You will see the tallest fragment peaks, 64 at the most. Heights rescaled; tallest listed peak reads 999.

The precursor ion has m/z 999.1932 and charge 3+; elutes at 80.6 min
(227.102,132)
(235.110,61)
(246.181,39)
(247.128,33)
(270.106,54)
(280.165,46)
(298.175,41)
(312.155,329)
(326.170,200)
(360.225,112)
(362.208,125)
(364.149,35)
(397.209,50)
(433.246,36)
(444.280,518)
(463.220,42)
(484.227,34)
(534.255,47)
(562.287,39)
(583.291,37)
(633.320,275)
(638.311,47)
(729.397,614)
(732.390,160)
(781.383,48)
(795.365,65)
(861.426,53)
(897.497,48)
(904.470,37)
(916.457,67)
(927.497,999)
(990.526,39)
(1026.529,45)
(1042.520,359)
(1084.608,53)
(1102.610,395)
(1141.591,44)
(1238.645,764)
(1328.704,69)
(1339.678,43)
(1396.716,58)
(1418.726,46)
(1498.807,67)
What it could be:
1. VVYAEAVEKLPEVATGTPVDPTPGMPTVK [0.99]
Modifications: none | Calculated monoisotopic mass: 2994.5624 Da | Precursor error: -1.5 ppm | Matched intensity: 89% | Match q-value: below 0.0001 | Precursor neutral mass: 2994.558 Da | Stretches of unproven order: V1-Y3, K9-L10, P11-E12, V13-A14, P21-T22, P23-M25, P26-T27, V28-K29
Ion assignments:
- 227.102: int(PE)
- 235.110: int(YA)
- 246.181: y2
- 280.165: int(TPV-18)
- 298.175: int(TPV)
- 312.155: int(PVD)
- 326.170: int(PEV)
- 362.208: b3
- 364.149: int(YAE)
- 397.209: int(PEVA)
- 433.246: b4
- 444.280: y4
- 463.220: int(VYAE)
- 562.287: b5
- 583.291: int(PGMPTV)
- 633.320: b6
- 729.397: y7
- 732.390: b7
- 861.426: b8
- 927.497: y9
- 1026.529: b20-17^2
- 1042.520: y10
- 1084.608: b10-18
- 1102.610: b10
- 1141.591: y11
- 1238.645: y12
- 1328.704: b12
- 1339.678: y13
- 1396.716: y14
- 1498.807: b14

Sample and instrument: This one is from Microbacterium sp. Experimental condition: strain: HG3. Proteins were cut into peptides with trypsin. MS instrument: Q Exactive HF.